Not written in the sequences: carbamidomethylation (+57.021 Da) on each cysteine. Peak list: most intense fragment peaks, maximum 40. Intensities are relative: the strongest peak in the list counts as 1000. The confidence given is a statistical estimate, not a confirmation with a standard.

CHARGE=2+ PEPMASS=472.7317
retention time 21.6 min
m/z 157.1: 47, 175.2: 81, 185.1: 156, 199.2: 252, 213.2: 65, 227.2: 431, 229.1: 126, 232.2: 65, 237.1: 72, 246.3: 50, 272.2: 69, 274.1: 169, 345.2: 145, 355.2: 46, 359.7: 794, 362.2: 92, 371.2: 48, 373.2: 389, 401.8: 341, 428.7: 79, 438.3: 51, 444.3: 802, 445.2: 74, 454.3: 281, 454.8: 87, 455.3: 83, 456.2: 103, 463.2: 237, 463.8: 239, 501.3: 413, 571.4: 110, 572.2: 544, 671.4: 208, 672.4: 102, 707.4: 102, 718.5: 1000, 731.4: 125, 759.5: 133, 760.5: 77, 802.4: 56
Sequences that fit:
- AAMVQPDGR - 0.99
Modifications: none
Calculated monoisotopic mass: 943.4546 Da
Share of listed intensity explained: 43%
Backbone bonds with an ion: 6 of 8
Protein: Glutathione transferase (AB1Y20_017366, A0AB34JK07)
Measured neutral mass: 943.449 Da
Residues whose order the peaks leave open: P6-D7
Identified fragments:
m/z 444.3: y4
m/z 572.2: y5
m/z 501.3: b5
m/z 373.2: b4
m/z 401.8: y7^2
m/z 463.8: parent-H2O^2
m/z 671.4: y6
m/z 274.1: b3
m/z 672.4: y6 iso1
m/z 175.2: y1
m/z 445.2: y4 iso1
m/z 232.2: y2
m/z 802.4: y7
m/z 246.3: a3
m/z 157.1: y1-H2O
m/z 355.2: b4-H2O

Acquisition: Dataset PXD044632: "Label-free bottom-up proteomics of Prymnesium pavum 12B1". Sample from Prymnesium parvum. Digestion of the proteins employed trypsin. Peptides were fragmented with CID and the spectra were recorded on Orbitrap Fusion. Fragment tolerance: 0.5 m/z.